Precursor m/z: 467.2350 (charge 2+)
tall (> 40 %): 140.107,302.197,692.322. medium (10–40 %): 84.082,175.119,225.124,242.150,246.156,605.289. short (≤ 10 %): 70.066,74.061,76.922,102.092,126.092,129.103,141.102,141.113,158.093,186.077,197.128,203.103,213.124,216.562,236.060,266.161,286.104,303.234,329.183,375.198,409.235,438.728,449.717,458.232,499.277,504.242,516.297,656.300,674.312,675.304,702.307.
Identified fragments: {"imm(T)": 74.061, "y1-NH3": 158.093, "y1": 175.119, "b2-NH3": 225.124, "b2": 242.150, "y2": 246.156, "b3": 329.183, "y3": 375.198, "y7(2+)": 438.728, "parent-H2O(2+)": 458.232, "y4": 504.242, "y5": 605.289, "y6-H2O": 674.312, "y6": 692.322}
Call: GK(prop)STEEAR
Assignment confidence: fairly confident
Next best: none close
Modified residues: propionylation on K2
Formula: C37H64N12O16
Explained intensity: 38%
Backbone bonds with an ion: 7 of 7
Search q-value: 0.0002
Protein: Glucose-6-phosphate isomerase (GPI, P06744)
Stretches of unproven order: none

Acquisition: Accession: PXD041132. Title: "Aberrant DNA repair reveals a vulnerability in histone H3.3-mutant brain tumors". Biological source: Homo sapiens. Sample conditions: strain: U2OS; material: cells (histone gel bands from total extract). Digestion of the proteins employed trypsin. MS instrument: Q Exactive HF | fragmentation: HCD.